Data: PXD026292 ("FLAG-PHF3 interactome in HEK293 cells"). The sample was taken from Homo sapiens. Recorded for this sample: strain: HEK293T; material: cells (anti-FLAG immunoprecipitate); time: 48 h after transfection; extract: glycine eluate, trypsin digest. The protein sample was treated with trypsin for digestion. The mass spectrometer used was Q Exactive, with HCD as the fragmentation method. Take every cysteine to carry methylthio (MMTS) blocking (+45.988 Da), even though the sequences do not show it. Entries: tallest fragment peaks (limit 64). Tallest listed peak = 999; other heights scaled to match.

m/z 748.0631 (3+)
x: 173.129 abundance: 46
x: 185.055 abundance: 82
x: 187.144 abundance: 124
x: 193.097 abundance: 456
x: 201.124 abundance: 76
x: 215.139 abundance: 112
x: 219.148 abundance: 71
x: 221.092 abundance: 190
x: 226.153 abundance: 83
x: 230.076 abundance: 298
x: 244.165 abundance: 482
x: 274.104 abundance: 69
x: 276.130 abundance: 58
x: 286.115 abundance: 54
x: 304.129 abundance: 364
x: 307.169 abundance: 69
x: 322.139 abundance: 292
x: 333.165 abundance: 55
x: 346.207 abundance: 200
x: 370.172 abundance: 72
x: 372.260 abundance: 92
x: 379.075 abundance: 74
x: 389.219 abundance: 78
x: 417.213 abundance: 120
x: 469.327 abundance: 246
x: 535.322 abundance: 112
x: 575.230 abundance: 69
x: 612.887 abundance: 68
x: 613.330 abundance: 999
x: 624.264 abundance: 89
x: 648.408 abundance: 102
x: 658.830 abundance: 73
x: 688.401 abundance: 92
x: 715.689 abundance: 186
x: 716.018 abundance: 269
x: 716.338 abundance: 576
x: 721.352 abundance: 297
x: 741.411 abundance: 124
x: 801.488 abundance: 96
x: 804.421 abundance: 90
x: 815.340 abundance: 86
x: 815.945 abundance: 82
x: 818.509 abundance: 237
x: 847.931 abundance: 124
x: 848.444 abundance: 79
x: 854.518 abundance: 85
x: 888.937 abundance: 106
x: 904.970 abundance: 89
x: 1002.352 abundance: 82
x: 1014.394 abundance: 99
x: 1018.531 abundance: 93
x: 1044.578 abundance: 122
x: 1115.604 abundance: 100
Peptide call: GYTLLSEGIDEM(+15.99)VGIIYKPK - probable, 90%
Modified residues: oxidation on M12 | Theoretical neutral mass: 2241.1603 Da | Precursor error: +3.2 ppm | Matched intensity: 35% | Bond coverage: 9 of 19 | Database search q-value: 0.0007 | From protein: U5 small nuclear ribonucleoprotein 200 kDa helicase (SNRNP200, O75643) | Protein positions: 86-105 | Organism: Homo sapiens | Observed mass: 2241.167 Da
Fragment ions: a2 at 193.097, b2 at 221.092, y2-H2O at 226.153, y2 at 244.165, SEG internal at 274.104, b3-H2O at 304.129, b3 at 322.139, y3 at 372.260, YKP internal at 389.219, b4-H2O at 417.213, y4 at 535.322, y5 at 648.408, y7-NH3 at 801.488, y14++ at 804.421, y7 at 818.509, y15++ at 847.931